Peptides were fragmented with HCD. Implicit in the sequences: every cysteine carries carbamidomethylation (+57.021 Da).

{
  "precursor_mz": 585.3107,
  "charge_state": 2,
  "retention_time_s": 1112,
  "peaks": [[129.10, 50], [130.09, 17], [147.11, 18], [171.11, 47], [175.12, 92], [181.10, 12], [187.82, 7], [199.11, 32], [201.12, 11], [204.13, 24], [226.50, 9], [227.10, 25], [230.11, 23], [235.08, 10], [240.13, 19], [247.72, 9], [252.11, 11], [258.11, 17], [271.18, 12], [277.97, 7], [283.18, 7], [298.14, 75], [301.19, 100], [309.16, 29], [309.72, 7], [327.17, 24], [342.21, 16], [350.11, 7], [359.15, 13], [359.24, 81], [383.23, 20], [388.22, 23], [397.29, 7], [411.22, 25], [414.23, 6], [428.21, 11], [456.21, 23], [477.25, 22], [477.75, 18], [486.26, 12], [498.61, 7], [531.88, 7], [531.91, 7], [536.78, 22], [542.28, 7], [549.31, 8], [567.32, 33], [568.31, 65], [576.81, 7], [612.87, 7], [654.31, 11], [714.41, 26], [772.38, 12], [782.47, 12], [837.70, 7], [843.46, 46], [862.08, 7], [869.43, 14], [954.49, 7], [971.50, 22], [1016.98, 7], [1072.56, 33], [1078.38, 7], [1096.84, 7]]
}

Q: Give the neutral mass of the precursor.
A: 1168.607 Da, obtained as 2 × (m/z − 1.00728).

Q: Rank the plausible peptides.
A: PTQEKPTSPGK (high, 99%)

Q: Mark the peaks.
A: 147.11: y1, 204.13: y2, 301.19: y3, 388.22: y4, 714.41: y7, 843.46: y8, 486.26: y9²⁺, 1072.56: y10, 536.78: y10²⁺, 199.11: b2, 327.17: b3, 456.21: b4, 869.43: b8, 129.10: y1-H2O, 130.09: y1-NH3, 283.18: y3-H2O, 568.31: y6-H2O, 954.49: y9-NH3, 477.25: y9-H2O²⁺, 477.75: y9-NH3²⁺, 181.10: b2-H2O, 309.16: b3-H2O, 171.11: a2, 428.21: a4, 230.11: int. TQ, 258.11: int. QE, 359.15: int. TQE, 414.23: int. KPTS

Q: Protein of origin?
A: Sorbin and SH3 domain-containing protein 1 (SORBS1, Q9BX66), residues 343 to 353.

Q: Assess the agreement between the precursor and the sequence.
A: Referenced to the computed m/z of 585.3117, the error is -1.7 ppm.

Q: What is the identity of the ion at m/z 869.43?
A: The ion at m/z 869.43 is b8, corresponding to the first 8 residues (PTQEKPTS), charge 1+.